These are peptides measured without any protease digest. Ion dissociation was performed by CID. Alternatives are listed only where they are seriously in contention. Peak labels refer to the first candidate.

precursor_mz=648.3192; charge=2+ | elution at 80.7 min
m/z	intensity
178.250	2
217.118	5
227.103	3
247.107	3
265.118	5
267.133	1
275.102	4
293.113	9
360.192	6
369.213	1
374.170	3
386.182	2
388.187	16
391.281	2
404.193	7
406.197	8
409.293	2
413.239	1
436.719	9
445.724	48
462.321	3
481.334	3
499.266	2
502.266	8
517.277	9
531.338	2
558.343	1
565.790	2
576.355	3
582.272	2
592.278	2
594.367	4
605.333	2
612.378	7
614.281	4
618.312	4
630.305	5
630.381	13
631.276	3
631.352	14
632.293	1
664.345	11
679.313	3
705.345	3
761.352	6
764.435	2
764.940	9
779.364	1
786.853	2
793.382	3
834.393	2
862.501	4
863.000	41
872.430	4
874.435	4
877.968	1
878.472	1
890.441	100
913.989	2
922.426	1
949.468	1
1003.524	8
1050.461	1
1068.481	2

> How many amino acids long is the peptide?
The peptide has 10 residues.

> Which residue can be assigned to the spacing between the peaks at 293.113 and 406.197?
Delta = 113.084; match: leucine or isoleucine (L/I) (residue mass 113.084).

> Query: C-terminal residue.
F = phenylalanine.

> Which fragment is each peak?
- 267.133: y2 +TF
- 404.193: y3 +H
- 517.277: y4 +L
- 664.345: y5 +F
- 793.382: y6 +E
- 890.441: y7 +P
- 445.724: y7++
- 1003.524: y8 +L
- 502.266: y8++
- 293.113: b2 +EY
- 406.197: b3 +L
- 632.293: b5 +PE
- 779.364: b6 +F
- 386.182: y3-H2O
- 499.266: y4-H2O
- 872.430: y7-H2O
- 436.719: y7-H2O++
- 275.102: b2-H2O
- 388.187: b3-H2O
- 614.281: b5-H2O
- 761.352: b6-H2O
- 874.435: b7-H2O
- 265.118: a2
- 227.103: internal-PE
- 374.170: internal-PEF

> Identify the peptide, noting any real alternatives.
EYLPEFLHTF
Assignment confidence: 0.99

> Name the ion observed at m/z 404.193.
m/z: 404.193 | Ion: y3 | Description: the last 3 residues (HTF), charge 1+

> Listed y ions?
y2, y3, y4, y5, y6, y7 and y8.